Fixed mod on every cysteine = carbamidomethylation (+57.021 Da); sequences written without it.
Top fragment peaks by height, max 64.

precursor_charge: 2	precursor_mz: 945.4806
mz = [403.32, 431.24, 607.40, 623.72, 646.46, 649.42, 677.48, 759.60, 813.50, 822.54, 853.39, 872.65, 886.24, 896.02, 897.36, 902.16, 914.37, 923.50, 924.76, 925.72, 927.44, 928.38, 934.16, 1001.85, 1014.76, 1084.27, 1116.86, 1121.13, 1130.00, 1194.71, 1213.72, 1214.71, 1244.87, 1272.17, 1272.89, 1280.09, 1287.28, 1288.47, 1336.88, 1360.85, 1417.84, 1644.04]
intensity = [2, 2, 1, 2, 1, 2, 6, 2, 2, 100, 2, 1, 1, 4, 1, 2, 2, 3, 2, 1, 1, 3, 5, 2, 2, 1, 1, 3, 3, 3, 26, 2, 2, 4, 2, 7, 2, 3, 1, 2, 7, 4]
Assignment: VFPEGFPDELLQELEK - high, 99%
Error: +0.4 ppm
Bonds covered: 9 of 15
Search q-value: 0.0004
From protein: Phosphopentomutase (drm, P46353)
Protein positions: 105-120
Order not shown by the fragments: P3-E4, P7-D8, Q12-K16
Peak identities: 646.46: y5; 649.42: a6; 677.48: b6; 759.60: y6; 813.50: y14-H2O++; 822.54: y14++; 872.65: y7; 896.02: y15++; 1001.85: y8; 1213.72: y10; 1214.71: y10 M+1; 1360.85: y11; 1417.84: y12; 1644.04: y14

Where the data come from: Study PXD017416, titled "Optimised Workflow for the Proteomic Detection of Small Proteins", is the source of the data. The analysed material came from Bacillus subtilis subsp. subtilis str. 168. Conditions of this sample: strain: 168 trp+; material: cells; extract: Lys-C digest; method: LTQ Orbitrap Elite, CID. The fragmentation method was CID. Expect fragment mass errors of up to 0.5 m/z.